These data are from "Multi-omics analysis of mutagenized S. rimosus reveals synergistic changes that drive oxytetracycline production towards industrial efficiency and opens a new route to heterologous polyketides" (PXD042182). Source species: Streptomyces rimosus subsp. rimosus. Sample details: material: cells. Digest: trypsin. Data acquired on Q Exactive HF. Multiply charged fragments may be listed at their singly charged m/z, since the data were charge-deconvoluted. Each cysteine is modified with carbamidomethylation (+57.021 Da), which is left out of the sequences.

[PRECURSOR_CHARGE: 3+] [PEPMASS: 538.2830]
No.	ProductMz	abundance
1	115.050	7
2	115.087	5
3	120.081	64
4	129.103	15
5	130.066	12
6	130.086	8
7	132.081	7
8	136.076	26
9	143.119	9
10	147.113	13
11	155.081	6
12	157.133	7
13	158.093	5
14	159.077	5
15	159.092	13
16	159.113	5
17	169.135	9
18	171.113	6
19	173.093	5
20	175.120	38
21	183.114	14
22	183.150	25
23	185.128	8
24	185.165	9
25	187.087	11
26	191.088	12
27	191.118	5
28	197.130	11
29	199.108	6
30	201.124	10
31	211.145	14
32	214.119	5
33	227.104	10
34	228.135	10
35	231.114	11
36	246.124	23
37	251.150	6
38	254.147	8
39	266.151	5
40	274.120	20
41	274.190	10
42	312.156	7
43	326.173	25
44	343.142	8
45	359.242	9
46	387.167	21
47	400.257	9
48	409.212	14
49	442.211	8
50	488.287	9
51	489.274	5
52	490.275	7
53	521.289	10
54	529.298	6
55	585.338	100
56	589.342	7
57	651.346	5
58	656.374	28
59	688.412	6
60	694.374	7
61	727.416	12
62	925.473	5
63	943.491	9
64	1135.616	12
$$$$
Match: SWSVPLDTAAPELAR
ID confidence: 99%
Runners-up: n/a
Chemical formula: C72H113N19O23
Theoretical neutral mass: 1611.8257 Da
Error: +0.9 ppm
Explained intensity: 39%
Backbone bonds with an ion: 8 of 14
Protein: NADH dehydrogenase (ndh, A0ABY3YU93)
Position in protein: 425-439
Neutral mass: 1611.827 Da
Order taken from the database: S1-W2, S3-L6, D7-T8, L13-A14
Assignments:
158.093: y1-NH3+
159.092: immonium W
175.120: y1+
246.124: a2+
274.120: b2+
326.173: internal PLD
343.142: b3-H2O+
359.242: y3+
442.211: b4-H2O+
488.287: y4+
585.338: y5+
656.374: y6+
727.416: y7+
925.473: y9-H2O+
943.491: y9+
1135.616: y11-H2O+